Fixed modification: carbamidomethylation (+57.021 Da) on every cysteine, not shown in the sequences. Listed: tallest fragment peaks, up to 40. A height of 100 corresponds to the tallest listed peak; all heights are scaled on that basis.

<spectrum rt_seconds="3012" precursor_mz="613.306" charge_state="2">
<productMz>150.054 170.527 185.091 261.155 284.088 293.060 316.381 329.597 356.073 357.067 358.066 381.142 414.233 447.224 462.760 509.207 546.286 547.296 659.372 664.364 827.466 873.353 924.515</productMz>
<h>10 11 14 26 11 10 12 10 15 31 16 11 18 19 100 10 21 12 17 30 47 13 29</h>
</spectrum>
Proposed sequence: EGDPPALVADNK
Confidence: very strong
Other candidates: none
Formula: C52H84N14O20 | Calculated mass: 1224.5986 Da | Bond coverage: 6 of 11 | From protein: UDP-glucose 4-epimerase (galE, O67164) | Position in protein: 284-295 | Taxon: Aquifex aeolicus | Precursor neutral mass: 1224.597 Da
Fragment matches: y2 = 261.16 | y4 = 447.22 | y5 = 546.29 | y6 = 659.37 | y8 = 827.47 | y8(2+) = 414.23 | y9 = 924.52 | y9(2+) = 462.76 | b3-H2O = 284.09 | b4-H2O = 381.14

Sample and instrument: The sample material stems from Aquifex aeolicus. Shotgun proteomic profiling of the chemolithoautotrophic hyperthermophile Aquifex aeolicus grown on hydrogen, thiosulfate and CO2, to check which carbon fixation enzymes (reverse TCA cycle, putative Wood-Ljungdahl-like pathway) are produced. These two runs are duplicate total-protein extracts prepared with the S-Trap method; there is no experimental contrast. Cells lysed, total soluble and membrane proteins solubilised in 5% SDS, trypsin digested on S-Trap micro columns; nano-LC C18 (EASY-spray) on Q Exactive Plus, top-10 data-dependent acquisition, Proteome Discoverer/Sequest search. Cleaved with trypsin. Fragmentation type: HCD.